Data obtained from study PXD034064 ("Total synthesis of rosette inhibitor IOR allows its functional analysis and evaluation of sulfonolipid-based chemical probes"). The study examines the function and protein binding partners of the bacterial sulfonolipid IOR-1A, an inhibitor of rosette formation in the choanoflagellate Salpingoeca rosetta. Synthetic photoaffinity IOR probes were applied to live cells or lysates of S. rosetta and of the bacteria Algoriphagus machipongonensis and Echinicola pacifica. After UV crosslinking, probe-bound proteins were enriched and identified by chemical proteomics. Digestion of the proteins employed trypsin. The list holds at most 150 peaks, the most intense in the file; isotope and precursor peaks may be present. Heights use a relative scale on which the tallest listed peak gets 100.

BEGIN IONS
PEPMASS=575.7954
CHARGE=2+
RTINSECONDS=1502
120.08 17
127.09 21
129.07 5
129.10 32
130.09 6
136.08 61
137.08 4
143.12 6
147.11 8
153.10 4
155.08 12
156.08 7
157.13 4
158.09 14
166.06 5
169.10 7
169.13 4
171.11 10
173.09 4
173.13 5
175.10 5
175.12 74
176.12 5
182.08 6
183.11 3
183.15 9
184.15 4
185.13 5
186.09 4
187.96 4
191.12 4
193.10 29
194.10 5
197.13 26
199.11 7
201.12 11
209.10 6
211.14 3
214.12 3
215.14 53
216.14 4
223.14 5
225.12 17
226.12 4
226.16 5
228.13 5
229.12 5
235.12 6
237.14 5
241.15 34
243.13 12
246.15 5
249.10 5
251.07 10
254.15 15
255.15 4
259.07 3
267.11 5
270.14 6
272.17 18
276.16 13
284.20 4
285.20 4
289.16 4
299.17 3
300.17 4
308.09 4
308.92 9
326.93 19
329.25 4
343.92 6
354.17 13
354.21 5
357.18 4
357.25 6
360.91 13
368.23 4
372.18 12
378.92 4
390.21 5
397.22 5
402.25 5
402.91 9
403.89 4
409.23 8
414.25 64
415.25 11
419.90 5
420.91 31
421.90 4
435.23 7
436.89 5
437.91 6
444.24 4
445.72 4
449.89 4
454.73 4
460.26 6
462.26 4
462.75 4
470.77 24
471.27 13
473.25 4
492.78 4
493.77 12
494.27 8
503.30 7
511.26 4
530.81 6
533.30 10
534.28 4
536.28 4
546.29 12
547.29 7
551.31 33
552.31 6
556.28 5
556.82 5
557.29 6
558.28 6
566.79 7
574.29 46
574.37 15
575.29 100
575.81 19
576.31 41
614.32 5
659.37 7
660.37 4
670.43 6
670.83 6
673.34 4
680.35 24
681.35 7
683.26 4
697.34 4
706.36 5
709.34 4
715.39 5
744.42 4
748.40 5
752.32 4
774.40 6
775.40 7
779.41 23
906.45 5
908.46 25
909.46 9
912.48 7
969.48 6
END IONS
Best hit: ELEVEHPAAR
Match confidence: secure
Modifications: none | Chemical formula: C49H79N15O17 | Monoisotopic mass: 1149.5778 Da | Precursor mass error: -1.4 ppm | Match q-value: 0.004 | Protein: CCT-theta (PTSG_12673, F2UHS5) | Location: 74-83 | Neutral mass: 1149.576 Da
Assignments:
* 175.12 = y1
* 246.15 = y2
* 414.25 = y4
* 551.31 = y5
* 680.35 = y6
* 779.41 = y7
* 390.21 = y7++
* 908.46 = y8
* 454.73 = y8++
* 243.13 = b2
* 372.18 = b3
* 158.09 = y1-NH3
* 300.17 = y3-NH3
* 397.22 = y4-NH3
* 534.28 = y5-NH3
* 445.72 = y8-H2O++
* 225.12 = b2-H2O
* 354.17 = b3-H2O
* 215.14 = a2
* 566.79 = prec-H2O++
* 176.12 = y1 13C
* 216.14 = a2 13C
* 415.25 = y4 13C
* 552.31 = y5 13C
* 909.46 = y8 13C